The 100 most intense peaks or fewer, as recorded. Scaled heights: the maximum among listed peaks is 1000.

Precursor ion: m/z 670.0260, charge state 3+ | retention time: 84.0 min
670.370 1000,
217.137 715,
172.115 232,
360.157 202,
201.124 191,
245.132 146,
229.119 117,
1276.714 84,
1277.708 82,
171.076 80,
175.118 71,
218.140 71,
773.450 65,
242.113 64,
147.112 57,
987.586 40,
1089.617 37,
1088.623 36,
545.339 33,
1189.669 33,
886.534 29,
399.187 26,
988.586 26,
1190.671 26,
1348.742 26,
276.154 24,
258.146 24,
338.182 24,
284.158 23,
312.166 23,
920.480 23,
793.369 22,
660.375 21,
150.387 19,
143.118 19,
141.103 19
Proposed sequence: MLDISTASTTTLIDRLEK (99%)
PTMs: none
Calculated monoisotopic mass: 2007.0558 Da
Explained intensity: 55%
Measured neutral mass: 2007.056 Da
Order not fixed by the main ion series: M1-L2, I4-A7, R15-L16
Peak identities: 147.112 = y1, 276.154 = y2, 545.339 = y4, 660.375 = y5, 773.450 = y6, 886.534 = y7, 987.586 = y8, 1088.623 = y9, 1189.669 = y10, 1276.714 = y11, 245.132 = b2, 360.157 = b3, 258.146 = y2-H2O, 217.137 = a2, 201.124 = IS internal, 229.119 = LD internal, 218.140 = a2 isotope, 988.586 = y8 isotope, 1089.617 = y9 isotope, 1190.671 = y10 isotope, 1277.708 = y11 isotope

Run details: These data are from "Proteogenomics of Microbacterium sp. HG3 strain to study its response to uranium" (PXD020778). This sample is of Microbacterium sp. origin. Experimental condition: strain: HG3. Proteolysis: trypsin. For these measurements the instrument was Q Exactive HF.